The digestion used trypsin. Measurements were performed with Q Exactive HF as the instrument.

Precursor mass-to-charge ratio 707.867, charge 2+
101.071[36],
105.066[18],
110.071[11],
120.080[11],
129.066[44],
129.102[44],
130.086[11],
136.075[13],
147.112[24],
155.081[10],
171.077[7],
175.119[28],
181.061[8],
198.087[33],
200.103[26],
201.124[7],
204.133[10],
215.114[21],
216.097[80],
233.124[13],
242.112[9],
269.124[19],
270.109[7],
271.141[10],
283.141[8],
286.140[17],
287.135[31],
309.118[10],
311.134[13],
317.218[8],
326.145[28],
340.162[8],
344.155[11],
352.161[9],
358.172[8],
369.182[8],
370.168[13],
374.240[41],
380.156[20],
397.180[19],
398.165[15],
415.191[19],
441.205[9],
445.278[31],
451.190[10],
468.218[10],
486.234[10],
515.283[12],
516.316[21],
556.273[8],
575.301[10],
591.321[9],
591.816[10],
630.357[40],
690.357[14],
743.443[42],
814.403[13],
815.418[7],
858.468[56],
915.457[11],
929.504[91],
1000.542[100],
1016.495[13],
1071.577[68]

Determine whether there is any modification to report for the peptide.
No modifications to list.

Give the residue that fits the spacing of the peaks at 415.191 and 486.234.
Subtraction gives 71.043, which matches the residue mass of alanine (A) (71.037).

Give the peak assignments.
y1 +K 147.11, y3 +GI 317.22, y4 +G 374.24, y5 +A 445.28, y6 +A 516.32, y7 +N 630.36, y8 +I 743.44, y9 +D 858.47, y10 +A 929.50, y11 +A 1000.54, y12 +A 1071.58, b2 +GA 129.07, b3 +S 216.10, b4 +Q 344.16, b5 +A 415.19, b6 +A 486.23, y1-H2O 129.10, y1-NH3 130.09, y13-H2O^2 591.32, y13-NH3^2 591.82, b3-H2O 198.09, b4-H2O 326.15, b5-H2O 397.18, b5-NH3 398.17, b6-H2O 468.22, a2 101.07, internal-QA 200.10, internal-ASQ-H2O 269.12, internal-QAA 271.14, internal-ASQ 287.14, internal-ASQA 358.17

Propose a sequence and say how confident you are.
GASQAAADINAAGGIK (confidence 0.99)

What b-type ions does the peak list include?
b2, b3, b4, b5 and b6.

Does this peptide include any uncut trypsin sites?
Missed cleavages: none.

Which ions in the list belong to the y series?
y1, y3, y4, y5, y6, y7, y8, y9, y10, y11 and y12.